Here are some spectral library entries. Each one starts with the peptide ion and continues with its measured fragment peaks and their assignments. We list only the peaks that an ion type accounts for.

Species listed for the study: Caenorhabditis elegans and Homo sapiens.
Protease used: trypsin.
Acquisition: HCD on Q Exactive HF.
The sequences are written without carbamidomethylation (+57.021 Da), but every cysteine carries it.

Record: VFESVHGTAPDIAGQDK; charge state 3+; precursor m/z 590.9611
129.1023,625 = y1-H2O
130.0866,297 = y1-NH3
147.1129,563 = y1
219.1496,999 = a2
247.1454,267 = b2
262.1397,505 = y2
296.1351,219 = internal HGT
373.1707,242 = y3-NH3
447.2207,526 = y4
518.2576,574 = y5
596.2871,215 = y12-H2O²⁺
605.2946,464 = y12²⁺
631.3394,322 = y6
746.3594,235 = y7
843.4196,384 = y8
857.4054,366 = b8
1072.5352,439 = y11
Reliability: high

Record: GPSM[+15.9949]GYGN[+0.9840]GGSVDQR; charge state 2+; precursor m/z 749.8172
127.0866,248 = a2
136.0756,402 = immonium Y
155.0815,253 = b2
175.1191,537 = y1
226.1176,167 = internal GSV-H2O
242.1141,142 = b3
244.1286,166 = internal GSV
303.1776,999 = y2
389.1470,127 = b4
408.1885,141 = y8-H2O²⁺
718.3508,552 = y7
833.3772,148 = y8
890.3984,475 = y9
1053.4667,164 = y10
1110.4790,322 = y11
Reliability: high